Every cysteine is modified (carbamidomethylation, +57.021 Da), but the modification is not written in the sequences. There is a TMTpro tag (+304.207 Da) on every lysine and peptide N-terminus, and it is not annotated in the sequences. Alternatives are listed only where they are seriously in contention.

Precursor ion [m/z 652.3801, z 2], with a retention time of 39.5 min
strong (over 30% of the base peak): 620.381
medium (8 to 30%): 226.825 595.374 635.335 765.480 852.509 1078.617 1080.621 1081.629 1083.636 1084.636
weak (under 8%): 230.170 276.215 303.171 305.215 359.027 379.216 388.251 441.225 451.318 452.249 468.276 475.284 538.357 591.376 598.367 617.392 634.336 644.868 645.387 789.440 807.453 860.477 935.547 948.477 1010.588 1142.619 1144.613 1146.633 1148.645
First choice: M(ox)SGIGSK, probability 0.90
Mods: oxidation on M1
Chemical formula: C43[13C]14H100N10[15N]4O17S
Monoisotopic mass: 1302.7463 Da
Share of listed intensity explained: 47%
From protein: L-glutamate gamma-semialdehyde dehydrogenase (putA, Q6MNK1)
Taxon: Bdellovibrio bacteriovorus
Fragment matches:
tag ion	305.215
y1	451.318
b1	452.249
b2-CH4SO	475.284
y2	538.357
y3	595.374
p-CH4SO(2+)	620.381
b4-CH4SO	645.387
y5	765.480
b6-CH4SO	789.440
y6	852.509

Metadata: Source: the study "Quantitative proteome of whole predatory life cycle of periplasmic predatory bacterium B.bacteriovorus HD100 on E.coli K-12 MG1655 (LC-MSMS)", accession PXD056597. Taxon: Bdellovibrio bacteriovorus HD100. Conditions of this sample: strain: HD100 and K-12 MG1655; material: cell pellet; genotype: wild type; medium: Ca/HEPES buffer. Digestion protease: trypsin. Instrument of acquisition: Orbitrap Fusion Lumos.